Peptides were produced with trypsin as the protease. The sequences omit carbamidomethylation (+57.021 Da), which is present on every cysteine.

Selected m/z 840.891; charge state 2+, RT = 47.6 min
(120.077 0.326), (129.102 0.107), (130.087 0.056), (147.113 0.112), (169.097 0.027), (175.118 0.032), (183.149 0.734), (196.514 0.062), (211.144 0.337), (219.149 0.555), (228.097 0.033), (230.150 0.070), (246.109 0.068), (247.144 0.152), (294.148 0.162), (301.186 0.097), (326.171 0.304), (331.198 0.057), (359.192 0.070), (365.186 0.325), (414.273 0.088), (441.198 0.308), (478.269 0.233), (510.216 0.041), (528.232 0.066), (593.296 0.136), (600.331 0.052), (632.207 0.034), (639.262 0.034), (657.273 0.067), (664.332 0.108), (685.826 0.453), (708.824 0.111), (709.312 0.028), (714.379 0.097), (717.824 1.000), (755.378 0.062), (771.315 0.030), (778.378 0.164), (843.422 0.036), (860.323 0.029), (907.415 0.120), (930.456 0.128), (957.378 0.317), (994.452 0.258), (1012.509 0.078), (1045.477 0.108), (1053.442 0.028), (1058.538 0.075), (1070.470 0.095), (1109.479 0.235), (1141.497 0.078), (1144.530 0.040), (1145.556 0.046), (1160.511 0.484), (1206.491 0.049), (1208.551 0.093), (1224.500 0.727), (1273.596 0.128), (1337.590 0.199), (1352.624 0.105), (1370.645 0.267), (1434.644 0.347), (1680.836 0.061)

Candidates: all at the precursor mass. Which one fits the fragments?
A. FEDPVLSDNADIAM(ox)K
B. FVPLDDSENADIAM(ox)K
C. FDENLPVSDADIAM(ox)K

Choose B, FVPLDDSENADIAM(ox)K. Matched b and y ions by option: 7 for A, 15 for B and 6 for C.

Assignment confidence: 99%
Assigned peaks: 129.10 [y(1)-H2O] | 130.09 [y(1)-NH3] | 147.11 [y(1)] | 183.15 [int. PL-CO] | 211.14 [int. PL] | 219.15 [a(2)] | 230.15 [y(2)-CH4SO] | 247.14 [b(2)] | 294.15 [y(2)] | 301.19 [y(3)-CH4SO] | 326.17 [int. PLD] | 365.19 [y(3)] | 414.27 [y(4)-CH4SO] | 441.20 [int. PLDD] | 478.27 [y(4)] | 528.23 [int. PLDDS] | 593.30 [y(5)] | 600.33 [y(6)-CH4SO] | 657.27 [int. PLDDSE] | 664.33 [y(6)] | 685.83 [y(13)-CH4SO++] | 708.82 [y(13)-H2O++] | 709.31 [y(13)-NH3++] | 714.38 [y(7)-CH4SO] | 717.82 [y(13)++] | 778.38 [y(7)] | 843.42 [y(8)-CH4SO] | 907.42 [y(8)] | 930.46 [y(9)-CH4SO] | 994.45 [y(9)] | 1045.48 [y(10)-CH4SO] | 1070.47 [b(10)-H2O] | 1109.48 [y(10)] | 1160.51 [y(11)-CH4SO] | 1206.49 [y(11)-H2O] | 1224.50 [y(11)] | 1273.60 [y(12)-CH4SO] | 1337.59 [y(12)] | 1370.65 [y(13)-CH4SO] | 1434.64 [y(13)]